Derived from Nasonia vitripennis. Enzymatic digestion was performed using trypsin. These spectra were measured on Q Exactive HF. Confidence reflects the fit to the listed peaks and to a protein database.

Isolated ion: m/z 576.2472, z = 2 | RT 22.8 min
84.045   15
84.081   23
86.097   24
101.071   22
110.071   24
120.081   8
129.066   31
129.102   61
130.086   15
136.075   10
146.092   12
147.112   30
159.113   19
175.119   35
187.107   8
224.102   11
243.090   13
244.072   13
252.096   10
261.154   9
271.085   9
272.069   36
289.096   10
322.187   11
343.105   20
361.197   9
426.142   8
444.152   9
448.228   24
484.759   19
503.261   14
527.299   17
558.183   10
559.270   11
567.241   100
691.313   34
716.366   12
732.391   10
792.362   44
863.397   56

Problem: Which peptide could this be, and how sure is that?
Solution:
1. QC[Carbamidomethyl]ATDQSWR | secure, 99%

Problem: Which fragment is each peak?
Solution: y1 175.119; y2 361.197; y3 448.228; y5 691.313; y6 792.362; y7 863.397; b2 289.096; b2-H2O 271.085; b2-NH3 272.069; b3-NH3 343.105; b4-NH3 444.152; a1 101.071; precursor-H2O^2 567.241; Imm-Q-NH3 84.045

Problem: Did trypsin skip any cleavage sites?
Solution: None present.

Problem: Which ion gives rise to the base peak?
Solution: The peak at m/z 567.241 comes from precursor-H2O^2, that is, the whole peptide after loss of water.

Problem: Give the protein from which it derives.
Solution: Protein phosphatase PP2A regulatory subunit A (100117468, A0A7M7T7M8), residues 252 to 260.

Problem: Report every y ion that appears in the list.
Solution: y1, y2, y3, y5, y6 and y7.